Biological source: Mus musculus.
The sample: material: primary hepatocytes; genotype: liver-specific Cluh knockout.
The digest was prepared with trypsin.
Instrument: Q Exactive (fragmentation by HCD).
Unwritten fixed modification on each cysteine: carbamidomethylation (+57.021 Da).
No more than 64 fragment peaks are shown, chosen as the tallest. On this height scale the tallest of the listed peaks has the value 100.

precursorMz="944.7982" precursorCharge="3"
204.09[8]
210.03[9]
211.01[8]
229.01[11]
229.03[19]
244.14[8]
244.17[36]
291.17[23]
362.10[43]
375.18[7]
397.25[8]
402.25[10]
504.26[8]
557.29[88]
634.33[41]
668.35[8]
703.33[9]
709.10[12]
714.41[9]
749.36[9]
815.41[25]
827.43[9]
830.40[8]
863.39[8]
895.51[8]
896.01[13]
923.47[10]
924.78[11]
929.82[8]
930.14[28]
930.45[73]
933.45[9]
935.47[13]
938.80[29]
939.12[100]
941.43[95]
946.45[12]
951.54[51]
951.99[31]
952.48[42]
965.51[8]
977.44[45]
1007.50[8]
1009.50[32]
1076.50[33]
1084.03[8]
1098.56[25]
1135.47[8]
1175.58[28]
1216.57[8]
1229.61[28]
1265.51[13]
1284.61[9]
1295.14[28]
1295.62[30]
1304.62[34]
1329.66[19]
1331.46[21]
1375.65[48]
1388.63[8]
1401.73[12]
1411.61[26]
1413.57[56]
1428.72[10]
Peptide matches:
#1 SRMPTLEDRTSMPYTDAVIHEVQR (0.90)
Theoretical neutral mass: 2831.3694 Da | Error: +1.2 ppm | Share of listed intensity explained: 40% | Backbone bonds with an ion: 9 of 23 | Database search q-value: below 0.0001 | Protein match: Cytochrome P450 2F2 (Cyp2f2, P33267) | Protein positions: 335-358 | Species: Mus musculus | Neutral mass: 2831.373 Da | Order taken from the database: S1-R2, P4-E7, R9-M12, P13-D16, A17-I19, H20-E21, V22-Q23
Fragment matches: 402.25 = y3, 668.35 = y5, 951.54 = y8, 951.99 = y16²⁺, 1009.50 = y17²⁺, 1229.61 = y21²⁺, 1295.14 = y22²⁺, 244.14 = b2, 375.18 = b3, 815.41 = b7, 930.45 = b8, 703.33 = b12²⁺, 941.43 = b16²⁺, 1329.66 = b23²⁺, 1388.63 = b12-NH3, 938.80 = precursor-H2O³⁺, 939.12 = precursor-NH3³⁺, 952.48 = y16²⁺ isotope